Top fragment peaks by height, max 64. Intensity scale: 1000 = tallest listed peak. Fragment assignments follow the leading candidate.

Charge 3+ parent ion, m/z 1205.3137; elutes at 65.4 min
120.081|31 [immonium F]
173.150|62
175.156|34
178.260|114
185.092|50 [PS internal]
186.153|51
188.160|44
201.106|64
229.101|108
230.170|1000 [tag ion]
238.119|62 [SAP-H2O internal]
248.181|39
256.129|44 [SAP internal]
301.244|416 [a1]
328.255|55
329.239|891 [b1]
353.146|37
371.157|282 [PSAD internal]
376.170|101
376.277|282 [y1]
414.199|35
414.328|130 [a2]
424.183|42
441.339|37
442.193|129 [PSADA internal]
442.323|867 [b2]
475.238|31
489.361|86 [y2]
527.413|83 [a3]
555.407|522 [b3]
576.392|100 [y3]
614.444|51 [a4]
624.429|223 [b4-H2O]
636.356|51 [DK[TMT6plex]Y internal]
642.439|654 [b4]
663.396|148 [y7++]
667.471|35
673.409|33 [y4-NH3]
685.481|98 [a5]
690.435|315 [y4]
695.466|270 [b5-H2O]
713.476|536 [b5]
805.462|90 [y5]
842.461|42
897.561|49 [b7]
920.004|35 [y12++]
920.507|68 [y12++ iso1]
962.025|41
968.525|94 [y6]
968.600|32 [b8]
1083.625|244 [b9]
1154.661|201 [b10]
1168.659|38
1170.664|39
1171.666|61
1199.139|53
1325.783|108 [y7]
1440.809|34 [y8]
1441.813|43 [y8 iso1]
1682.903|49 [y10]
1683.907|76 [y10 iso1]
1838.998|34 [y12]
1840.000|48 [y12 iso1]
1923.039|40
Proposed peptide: [TMT6plex]-VIISAPSADAPM[Oxidation]FVMGVNQDK[TMT6plex]YDNSLK[TMT6plex] - about even; or [TMT6plex]-VIISAPSADAPMFVM[Oxidation]GVNQDK[TMT6plex]YDNSLK[TMT6plex] - about even
Too few site-determining ions to place the modification firmly.
Measured neutral mass: 3612.919 Da

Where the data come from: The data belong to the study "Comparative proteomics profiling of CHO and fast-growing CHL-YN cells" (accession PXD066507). Taxonomy: Cricetulus griseus. Sample conditions: tmt channels: CHO-K1-IgG cells, CHL-YN-IgG cells, lung tissue (triplicates); fraction: 12. Peptides were produced with trypsin as the protease. Fragmentation: HCD; instrument: Orbitrap Fusion Lumos.